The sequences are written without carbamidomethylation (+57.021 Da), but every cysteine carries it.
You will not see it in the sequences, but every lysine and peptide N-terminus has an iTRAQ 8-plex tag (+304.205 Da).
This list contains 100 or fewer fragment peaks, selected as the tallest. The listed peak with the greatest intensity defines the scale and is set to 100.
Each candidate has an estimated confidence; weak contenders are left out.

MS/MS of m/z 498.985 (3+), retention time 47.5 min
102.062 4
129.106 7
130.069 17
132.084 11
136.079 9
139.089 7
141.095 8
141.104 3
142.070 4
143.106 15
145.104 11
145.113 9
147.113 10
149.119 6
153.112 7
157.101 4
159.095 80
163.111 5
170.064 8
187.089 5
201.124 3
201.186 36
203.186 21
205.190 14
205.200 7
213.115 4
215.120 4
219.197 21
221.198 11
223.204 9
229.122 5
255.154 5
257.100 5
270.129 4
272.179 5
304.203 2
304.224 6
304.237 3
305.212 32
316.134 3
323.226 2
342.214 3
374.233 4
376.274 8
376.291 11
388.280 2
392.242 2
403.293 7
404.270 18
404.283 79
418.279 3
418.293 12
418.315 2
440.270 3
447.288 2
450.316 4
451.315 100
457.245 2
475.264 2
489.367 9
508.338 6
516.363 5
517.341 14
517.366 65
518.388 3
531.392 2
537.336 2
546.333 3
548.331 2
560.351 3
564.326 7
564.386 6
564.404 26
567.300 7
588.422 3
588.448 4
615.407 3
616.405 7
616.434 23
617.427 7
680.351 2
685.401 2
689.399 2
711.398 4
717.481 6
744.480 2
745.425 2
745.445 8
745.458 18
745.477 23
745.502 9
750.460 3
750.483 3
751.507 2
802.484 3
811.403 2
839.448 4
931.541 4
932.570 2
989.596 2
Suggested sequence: VLVEWLK
P(correct): 99%
Could also be: none close
PTMs: only the fixed ones
Chemical formula: C58[13C]14H119N15[15N]2O16
Calculated mass: 1493.9431 Da
Explained intensity: 38%
Protein: Protein farnesyltransferase/geranylgeranyltransferase type-1 subunit alpha (FNTA, A0ABI7YEF4)
Position in protein: 176-182
Organism: Felis catus
Stretches of unproven order: none
Peak assignments: 451.315 -> y1, 564.404 -> y2, 750.483 -> y3, 440.270 -> y4^2+, 404.283 -> b1, 517.366 -> b2, 616.434 -> b3, 745.477 -> b4, 537.336 -> y6-H2O^2+, 376.291 -> a1, 489.367 -> a2, 717.481 -> a4, 305.212 -> cleaved tag

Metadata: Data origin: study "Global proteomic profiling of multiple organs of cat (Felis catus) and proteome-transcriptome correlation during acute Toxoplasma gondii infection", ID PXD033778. The specimen is from Felis catus. Recorded for this sample: time: 7 days post-infection. Protein cleavage by trypsin. Spectra were acquired on TripleTOF 5600.